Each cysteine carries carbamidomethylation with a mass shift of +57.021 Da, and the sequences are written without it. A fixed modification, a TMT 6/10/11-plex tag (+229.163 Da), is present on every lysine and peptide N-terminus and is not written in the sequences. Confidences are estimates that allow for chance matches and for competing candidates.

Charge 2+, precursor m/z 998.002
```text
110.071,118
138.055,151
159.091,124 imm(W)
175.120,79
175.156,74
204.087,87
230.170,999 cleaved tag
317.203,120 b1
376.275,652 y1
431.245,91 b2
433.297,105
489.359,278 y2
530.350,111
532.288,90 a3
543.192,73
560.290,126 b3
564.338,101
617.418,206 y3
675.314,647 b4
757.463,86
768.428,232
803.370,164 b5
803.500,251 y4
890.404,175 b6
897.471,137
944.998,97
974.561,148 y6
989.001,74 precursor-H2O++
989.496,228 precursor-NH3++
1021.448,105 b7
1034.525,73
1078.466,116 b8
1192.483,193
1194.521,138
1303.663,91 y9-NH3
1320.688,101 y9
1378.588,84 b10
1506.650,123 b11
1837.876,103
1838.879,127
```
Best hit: SNEDQSMGNWQIK
P(correct): 99%
Alternative assignments: nothing close
Modifications: only the fixed ones
Chemical formula: C79[13C]8H137N21[15N]2O28S
Monoisotopic mass: 1993.9933 Da
Explained intensity: 71%
Backbone bonds with an ion: 12 of 12
Taxon: Homo sapiens
Measured neutral mass: 1993.989 Da
Residues the ladder does not order: none

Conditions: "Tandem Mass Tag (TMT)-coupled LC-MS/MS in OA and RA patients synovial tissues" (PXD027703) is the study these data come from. Source organism: Homo sapiens. Experimental condition: run type: fraction series; material: synovial tissue; mixed groups: rheumatoid arthritis pools and osteoarthritis pools; extract: high pH reversed-phase peptide fraction. The digest was prepared with trypsin. MS/MS on Q Exactive, fragmentation by HCD.